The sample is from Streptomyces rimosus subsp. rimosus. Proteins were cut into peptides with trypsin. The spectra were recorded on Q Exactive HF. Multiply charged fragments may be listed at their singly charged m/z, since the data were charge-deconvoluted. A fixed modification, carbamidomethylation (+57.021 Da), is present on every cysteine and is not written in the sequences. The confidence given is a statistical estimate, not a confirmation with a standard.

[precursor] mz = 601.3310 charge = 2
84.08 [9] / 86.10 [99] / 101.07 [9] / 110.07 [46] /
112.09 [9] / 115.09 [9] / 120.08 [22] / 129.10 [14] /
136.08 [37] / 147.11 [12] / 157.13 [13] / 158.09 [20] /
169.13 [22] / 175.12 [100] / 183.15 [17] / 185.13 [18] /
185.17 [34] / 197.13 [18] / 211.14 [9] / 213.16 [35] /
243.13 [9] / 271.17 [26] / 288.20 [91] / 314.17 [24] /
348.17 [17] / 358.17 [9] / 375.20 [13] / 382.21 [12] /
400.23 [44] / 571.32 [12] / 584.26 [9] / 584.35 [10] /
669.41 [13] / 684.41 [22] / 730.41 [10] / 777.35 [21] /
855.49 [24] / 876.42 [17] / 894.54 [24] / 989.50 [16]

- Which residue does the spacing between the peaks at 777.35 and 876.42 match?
  The observed gap, 99.07, agrees with the residue mass of valine (V), 99.07.

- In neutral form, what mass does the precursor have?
  The value is 1200.647 Da, the product of (m/z − 1.00728) and 2.

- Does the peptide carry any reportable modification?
  None to report.

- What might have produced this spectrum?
  VLLVDFDPQR
Est. probability: 99%

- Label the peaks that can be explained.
  175.12 (y(1)) | 86.10 (Imm-L/I) | 400.23 (y(3)) | 213.16 (b(2)) | 185.17 (a(2)) | 120.08 (Imm-F) | 777.35 (y(6)) | 158.09 (y(1)-NH3) | 876.42 (y(7)) | 989.50 (y(8)) | 112.09 (Imm-R-NH3) | 101.07 (Imm-Q)

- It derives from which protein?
  Sporulation initiation inhibitor protein Soj (soj3, A0ABY3ZH85), residues 184 to 193.

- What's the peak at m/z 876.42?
  m/z: 876.42 | Ion: y(7) | Description: the last 7 residues (VDFDPQR), charge 1+